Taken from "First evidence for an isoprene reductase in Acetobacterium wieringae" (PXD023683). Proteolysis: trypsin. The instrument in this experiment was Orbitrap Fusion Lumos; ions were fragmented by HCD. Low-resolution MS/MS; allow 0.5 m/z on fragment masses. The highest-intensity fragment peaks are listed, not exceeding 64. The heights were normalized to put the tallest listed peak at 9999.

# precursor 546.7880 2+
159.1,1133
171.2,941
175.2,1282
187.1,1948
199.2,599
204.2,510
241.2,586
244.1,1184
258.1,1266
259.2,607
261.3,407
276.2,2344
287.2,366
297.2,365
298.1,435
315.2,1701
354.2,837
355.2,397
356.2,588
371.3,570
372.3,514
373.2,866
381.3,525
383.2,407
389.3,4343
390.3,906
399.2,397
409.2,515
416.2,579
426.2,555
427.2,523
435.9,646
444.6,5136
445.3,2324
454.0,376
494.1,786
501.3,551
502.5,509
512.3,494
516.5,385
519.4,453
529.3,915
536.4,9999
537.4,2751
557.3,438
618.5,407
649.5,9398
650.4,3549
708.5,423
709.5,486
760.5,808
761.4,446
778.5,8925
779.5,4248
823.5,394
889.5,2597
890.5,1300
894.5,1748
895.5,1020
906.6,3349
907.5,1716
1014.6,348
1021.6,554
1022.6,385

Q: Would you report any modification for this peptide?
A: Nope.

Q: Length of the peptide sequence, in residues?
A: 9 amino acid residues.

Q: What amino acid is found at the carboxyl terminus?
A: Arginine (R).

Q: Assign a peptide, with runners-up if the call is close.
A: ADQELFLTR
Confidence: confident, 99%
Alternative assignments: n/a

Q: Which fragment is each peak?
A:
  175.2 y1
  276.2 y2
  389.3 y3
  536.4 y4
  649.5 y5
  778.5 y6
  906.6 y7
  1021.6 y8
  187.1 b2
  315.2 b3
  557.3 b5
  258.1 y2-H2O
  371.3 y3-H2O
  519.4 y4-NH3
  760.5 y6-H2O
  889.5 y7-NH3
  297.2 b3-H2O
  298.1 b3-NH3
  426.2 b4-H2O
  159.1 a2
  287.2 a3
  416.2 a4
  529.3 a5
  390.3 y3 isotope
  537.4 y4 isotope
  650.4 y5 isotope
  779.5 y6 isotope
  890.5 y7-NH3 isotope
  907.5 y7 isotope
  1022.6 y8 isotope

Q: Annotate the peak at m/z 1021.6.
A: The identity of the m/z 1021.6 peak is y8: the last 8 residues (DQELFLTR), charge 1+.

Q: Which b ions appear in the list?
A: b2, b3 and b5.

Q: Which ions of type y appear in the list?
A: y1, y2, y3, y4, y5, y6, y7 and y8.

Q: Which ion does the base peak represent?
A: m/z: 536.4 | Ion: y4 | Description: the last 4 residues (FLTR), charge 1+